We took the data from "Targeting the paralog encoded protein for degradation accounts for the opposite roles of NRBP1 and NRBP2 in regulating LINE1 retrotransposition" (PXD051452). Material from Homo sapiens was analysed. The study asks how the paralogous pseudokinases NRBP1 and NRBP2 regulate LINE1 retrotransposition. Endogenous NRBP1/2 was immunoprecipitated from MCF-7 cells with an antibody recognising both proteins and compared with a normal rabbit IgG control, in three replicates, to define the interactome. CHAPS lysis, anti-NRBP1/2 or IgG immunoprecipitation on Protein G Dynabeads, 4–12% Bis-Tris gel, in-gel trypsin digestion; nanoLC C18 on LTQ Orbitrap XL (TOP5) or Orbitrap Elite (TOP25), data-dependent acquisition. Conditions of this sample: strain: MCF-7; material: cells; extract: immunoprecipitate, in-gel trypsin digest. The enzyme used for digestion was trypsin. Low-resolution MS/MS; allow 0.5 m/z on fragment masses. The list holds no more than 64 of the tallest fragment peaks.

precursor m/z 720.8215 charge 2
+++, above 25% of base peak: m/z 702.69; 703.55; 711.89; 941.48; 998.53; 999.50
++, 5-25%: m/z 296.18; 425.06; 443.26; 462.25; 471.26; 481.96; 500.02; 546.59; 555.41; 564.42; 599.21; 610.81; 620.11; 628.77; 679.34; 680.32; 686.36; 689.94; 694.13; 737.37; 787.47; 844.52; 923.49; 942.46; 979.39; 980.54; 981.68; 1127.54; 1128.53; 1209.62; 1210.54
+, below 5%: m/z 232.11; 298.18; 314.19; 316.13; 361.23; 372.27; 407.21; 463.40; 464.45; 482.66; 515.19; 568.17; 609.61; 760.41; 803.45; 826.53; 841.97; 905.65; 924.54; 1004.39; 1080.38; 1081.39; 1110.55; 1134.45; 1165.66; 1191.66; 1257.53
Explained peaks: 232.11 y2; 296.18 b3-H2O; 314.19 b3; 361.23 y3; 443.26 b4; 462.25 y4; 463.40 y4 13C; 471.26 y9^2; 500.02 y10^2; 555.41 y11-H2O^2; 564.42 y11^2; 599.21 y5; 628.77 y12^2; 679.34 y13^2; 686.36 y6; 711.89 prec-H2O^2; 737.37 b8-H2O; 787.47 y7; 844.52 y8; 923.49 y9-H2O; 941.48 y9; 942.46 y9 13C; 979.39 b10; 998.53 y10; 999.50 y10 13C; 1080.38 b11; 1110.55 y11-NH3; 1127.54 y11; 1128.53 y11 13C; 1191.66 b12-H2O; 1209.62 b12; 1210.54 b12 13C
Best candidate: [Delta:H(2)C(2)]-GTEEGPGTSHTEGR
Estimated probability: 85%
Modified residues: an acetaldehyde adduct on the N-terminus | Explained intensity: 69% | Bond coverage: 12 of 13 | Protein: Tight junction-associated protein 1 (TJAP1, Q5JTD0) | Position in protein: 505-518 | Neutral mass: 1439.628 Da | Stretches of unproven order: G13-R14